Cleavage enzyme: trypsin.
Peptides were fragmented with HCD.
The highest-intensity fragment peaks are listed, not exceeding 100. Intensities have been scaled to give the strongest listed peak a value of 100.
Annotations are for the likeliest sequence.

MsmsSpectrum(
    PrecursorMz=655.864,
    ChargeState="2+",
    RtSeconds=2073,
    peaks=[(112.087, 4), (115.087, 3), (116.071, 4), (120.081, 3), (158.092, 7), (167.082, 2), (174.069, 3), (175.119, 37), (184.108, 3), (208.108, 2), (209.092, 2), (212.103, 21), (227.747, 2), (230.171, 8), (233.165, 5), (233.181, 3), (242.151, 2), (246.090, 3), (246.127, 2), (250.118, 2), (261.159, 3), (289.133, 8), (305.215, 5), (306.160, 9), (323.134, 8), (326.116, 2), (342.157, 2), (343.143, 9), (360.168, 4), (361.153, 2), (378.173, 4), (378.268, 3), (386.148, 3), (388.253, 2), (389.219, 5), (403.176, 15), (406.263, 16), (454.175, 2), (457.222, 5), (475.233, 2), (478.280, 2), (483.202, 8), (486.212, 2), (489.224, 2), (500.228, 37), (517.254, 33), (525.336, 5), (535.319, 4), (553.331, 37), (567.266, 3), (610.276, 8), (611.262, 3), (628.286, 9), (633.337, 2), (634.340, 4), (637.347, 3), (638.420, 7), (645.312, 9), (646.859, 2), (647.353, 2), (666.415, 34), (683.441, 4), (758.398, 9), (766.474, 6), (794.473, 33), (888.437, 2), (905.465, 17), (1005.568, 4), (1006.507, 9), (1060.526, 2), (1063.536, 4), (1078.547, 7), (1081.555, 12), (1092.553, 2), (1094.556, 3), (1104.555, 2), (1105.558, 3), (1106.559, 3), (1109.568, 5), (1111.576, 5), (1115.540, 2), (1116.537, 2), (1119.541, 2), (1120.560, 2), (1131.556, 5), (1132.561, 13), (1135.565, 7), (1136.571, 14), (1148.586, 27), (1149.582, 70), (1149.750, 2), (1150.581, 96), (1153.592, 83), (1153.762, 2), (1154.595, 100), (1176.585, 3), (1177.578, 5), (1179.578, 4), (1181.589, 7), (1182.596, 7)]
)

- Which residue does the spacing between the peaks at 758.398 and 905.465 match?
  The residue matching the gap of 147.067 is phenylalanine (F), residue mass 147.068.

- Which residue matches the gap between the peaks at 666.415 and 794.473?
  Gap of 128.058 observed, consistent with residue mass 128.059 for glutamine (Q).

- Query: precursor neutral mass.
  1309.713 Da, found by subtracting 1.00728 from the m/z and multiplying the difference by 2.

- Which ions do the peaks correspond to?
  y1 at 175.119; y4-NH3 at 500.228; b2 at 553.331; b3 at 666.415; y4 at 517.254; b4 at 794.473; y7 at 905.465; b1 at 406.263; y3-NH3 at 403.176; y5-NH3 at 628.286; y2 at 306.160; y5 at 645.312; y6 at 758.398; int(PNM) at 343.143; y2-NH3 at 289.133; a3 at 638.420; y1-NH3 at 158.092; a4 at 766.474; int(FIQ) at 389.219; cleaved tag at 305.215; a2 at 525.336; b6 at 1005.568; imm(R-NH3) at 112.087; b2-H2O at 535.319; a1 at 378.268; imm(F) at 120.081; prec-H2O(2+) at 646.859; y7-NH3 at 888.437; prec-NH3(2+) at 647.353

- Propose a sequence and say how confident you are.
  (tmtpro)-TFIQPNMR [very high, 99%]

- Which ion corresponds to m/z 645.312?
  m/z 645.312 represents y5, namely the last 5 residues (QPNMR), charge 1+.

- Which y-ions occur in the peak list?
  y1, y2, y4, y5, y6 and y7.